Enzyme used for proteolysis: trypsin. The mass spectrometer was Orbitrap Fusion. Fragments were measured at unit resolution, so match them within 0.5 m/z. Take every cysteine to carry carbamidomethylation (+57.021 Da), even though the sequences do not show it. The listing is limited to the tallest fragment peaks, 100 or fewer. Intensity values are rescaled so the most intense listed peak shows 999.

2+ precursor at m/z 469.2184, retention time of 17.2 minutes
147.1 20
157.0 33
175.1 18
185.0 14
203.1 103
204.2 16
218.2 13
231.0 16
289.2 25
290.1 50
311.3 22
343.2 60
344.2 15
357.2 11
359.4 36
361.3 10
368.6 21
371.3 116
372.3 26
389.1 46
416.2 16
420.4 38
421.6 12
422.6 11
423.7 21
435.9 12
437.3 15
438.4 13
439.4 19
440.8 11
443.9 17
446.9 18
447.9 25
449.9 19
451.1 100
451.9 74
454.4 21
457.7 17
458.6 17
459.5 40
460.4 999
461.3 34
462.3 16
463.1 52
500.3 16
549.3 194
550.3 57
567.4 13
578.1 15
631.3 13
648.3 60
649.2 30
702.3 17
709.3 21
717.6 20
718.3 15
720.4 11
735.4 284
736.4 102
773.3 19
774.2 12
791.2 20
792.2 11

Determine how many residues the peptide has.
9 residues.

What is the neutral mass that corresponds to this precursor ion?
Neutral mass: 936.422 Da; formula: (m/z − 1.00728) × 2.

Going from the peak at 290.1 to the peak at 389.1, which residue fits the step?
The peaks are 99.0 apart, matching valine (V) with residue mass 99.1.

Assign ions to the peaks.
203.1: b2
289.2: y3
290.1: b3
371.3: b4-H2O
372.3: b4-H2O iso1
389.1: b4
460.4: precursor-H2O++
549.3: y5
550.3: y5 iso1
648.3: y6
649.2: b6
735.4: y7
736.4: y7 iso1

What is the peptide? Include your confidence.
SDSVEMAAK (99%)

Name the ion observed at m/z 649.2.
For m/z 649.2, the assignment is b6: the first 6 residues (SDSVEM), charge 1+.